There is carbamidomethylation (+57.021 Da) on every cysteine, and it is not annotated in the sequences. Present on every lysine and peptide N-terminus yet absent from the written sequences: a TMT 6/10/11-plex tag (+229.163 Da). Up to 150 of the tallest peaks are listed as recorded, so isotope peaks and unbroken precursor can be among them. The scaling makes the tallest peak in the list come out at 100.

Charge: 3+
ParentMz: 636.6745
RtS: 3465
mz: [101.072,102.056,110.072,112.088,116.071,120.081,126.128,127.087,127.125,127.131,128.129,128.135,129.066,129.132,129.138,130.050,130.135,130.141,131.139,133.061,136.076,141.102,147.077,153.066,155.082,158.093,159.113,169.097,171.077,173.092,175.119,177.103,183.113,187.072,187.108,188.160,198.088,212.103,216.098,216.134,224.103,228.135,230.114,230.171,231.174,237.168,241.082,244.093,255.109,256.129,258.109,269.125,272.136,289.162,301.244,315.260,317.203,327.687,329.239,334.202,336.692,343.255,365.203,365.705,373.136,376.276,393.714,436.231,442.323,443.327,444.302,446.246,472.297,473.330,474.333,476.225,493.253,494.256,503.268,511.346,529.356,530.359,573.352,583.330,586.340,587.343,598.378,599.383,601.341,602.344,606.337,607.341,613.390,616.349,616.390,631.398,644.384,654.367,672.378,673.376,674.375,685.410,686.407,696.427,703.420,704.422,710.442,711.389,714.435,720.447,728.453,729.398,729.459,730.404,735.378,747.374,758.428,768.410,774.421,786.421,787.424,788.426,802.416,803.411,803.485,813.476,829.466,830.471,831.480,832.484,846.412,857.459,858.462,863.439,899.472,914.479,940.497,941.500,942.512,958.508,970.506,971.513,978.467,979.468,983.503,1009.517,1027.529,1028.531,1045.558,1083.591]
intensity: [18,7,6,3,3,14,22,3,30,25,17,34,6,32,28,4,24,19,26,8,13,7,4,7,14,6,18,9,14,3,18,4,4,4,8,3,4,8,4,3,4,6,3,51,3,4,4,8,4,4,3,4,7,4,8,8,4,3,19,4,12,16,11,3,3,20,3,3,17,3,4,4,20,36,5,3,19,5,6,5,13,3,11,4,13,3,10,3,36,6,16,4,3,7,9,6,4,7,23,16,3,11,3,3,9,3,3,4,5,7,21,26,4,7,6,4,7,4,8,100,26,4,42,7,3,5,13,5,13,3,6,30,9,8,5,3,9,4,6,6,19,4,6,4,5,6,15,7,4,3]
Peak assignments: y1 +R at 175.119; y2 +N at 289.162; y3 +F at 436.231; y4 +G at 493.253; y5 +I at 606.337; y6 +E at 735.378; y7 +Q at 863.439; y8 +D at 978.467; b1 +V at 329.239; b2 +I at 442.323; b3 +S at 529.356; b4 +S at 616.390; b5 +S at 703.420; b6 +Q at 831.480; y1-NH3 at 158.093; y2-NH3 at 272.136; y4-NH3 at 476.225; y7-NH3 at 846.412; b3-H2O at 511.346; b4-H2O at 598.378; b5-H2O at 685.410; b6-H2O at 813.476; a1 at 301.244; a6 at 803.485; DQE internal at 373.136; imm(Q) at 101.072; imm(E) at 102.056; imm(R-NH3) at 112.088; imm(F) at 120.081; tag ion at 230.171; reporter at 126.128; reporter at 127.125; reporter at 127.131; reporter at 128.129; reporter at 128.135; reporter at 129.132; reporter at 129.138; reporter at 130.135; reporter at 130.141; reporter at 131.139; tag ion M+1 at 231.174; b2 M+1 at 443.327; y4 M+1 at 494.256; b3 M+1 at 530.359; b4-H2O M+1 at 599.383; y5 M+1 at 607.341; b5-H2O M+1 at 686.407; b5 M+1 at 704.422; b6 M+1 at 832.484; y8 M+1 at 979.468
Best hit: VISSSQVDQEIGFNR [confident]
Mods: only the fixed ones
Calculated mass: 1906.9951 Da
Matched intensity: 39%
Backbone bonds with an ion: 14 of 14
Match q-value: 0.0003
From protein: E3 ubiquitin-protein ligase Praja-2 (Pja2, Q80U04)
Protein positions: 318-332
Taxon: Mus musculus

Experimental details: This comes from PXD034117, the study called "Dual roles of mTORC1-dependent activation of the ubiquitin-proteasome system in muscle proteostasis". Source species: Mus musculus. The protease used was trypsin. Analysis was carried out on Q Exactive HF.